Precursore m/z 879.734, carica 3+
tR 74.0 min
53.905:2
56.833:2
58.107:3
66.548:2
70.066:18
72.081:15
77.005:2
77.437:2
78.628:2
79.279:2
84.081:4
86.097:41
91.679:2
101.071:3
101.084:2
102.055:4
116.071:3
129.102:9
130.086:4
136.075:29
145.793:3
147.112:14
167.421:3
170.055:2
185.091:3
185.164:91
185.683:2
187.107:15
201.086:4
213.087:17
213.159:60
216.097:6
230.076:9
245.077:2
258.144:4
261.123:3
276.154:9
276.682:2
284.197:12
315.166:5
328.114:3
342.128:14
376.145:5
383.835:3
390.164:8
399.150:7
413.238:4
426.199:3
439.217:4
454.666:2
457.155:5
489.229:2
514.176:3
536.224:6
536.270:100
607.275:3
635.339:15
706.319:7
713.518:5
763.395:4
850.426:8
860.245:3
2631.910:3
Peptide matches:
  LVAEYKDYEDPDEGYSQVPYEK, near certain, 99%
Matched intensity: 85%
Bond coverage: 11 of 21
Source protein: Leukotriene A-4 hydrolase/aminopeptidase (CNAG_02076, J9VNA2)
Residues: 379-400
Organism: Cryptococcus neoformans
Observed mass: 2636.180 Da
Residues the ladder does not order: L1-V2, Y5-D10, P11-Y15
Marked peaks: {"y1 +K": 147.11, "y2 +E": 276.15, "y3 +Y": 439.22, "y4 +P": 536.27, "y5 +V": 635.34, "y6 +Q": 763.40, "y7 +S": 850.43, "y12++": 706.32, "b2 +LV": 213.16, "b3 +A": 284.20, "b4 +E": 413.24, "y1-H2O": 129.10, "y1-NH3": 130.09, "y2-H2O": 258.14, "a2": 185.16, "internal-DP-CO": 185.09, "internal-AE": 201.09, "internal-DP": 213.09, "internal-SQ": 216.10, "internal-ED": 245.08, "internal-PY": 261.12, "internal-SQV": 315.17, "internal-DPD": 328.11, "internal-EDP": 342.13, "internal-PYE": 390.16, "internal-PDEG": 399.15, "internal-EDPD": 457.16, "internal-VPYE": 489.23, "imm. P": 70.07, "imm. V": 72.08, "imm. K-NH3": 84.08, "imm. L/I": 86.10, "imm. Q": 101.07, "imm. E": 102.06, "imm. Y": 136.08}

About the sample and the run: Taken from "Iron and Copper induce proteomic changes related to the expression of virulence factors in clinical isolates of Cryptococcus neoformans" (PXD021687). Organism: Cryptococcus neoformans VNI. Sample conditions: strain: clinical isolate 2807 (VNI); material: cytoplasmic protein extract of yeast cells; medium: minimal medium. Digest: trypsin. The peptides were measured on Q Exactive HF.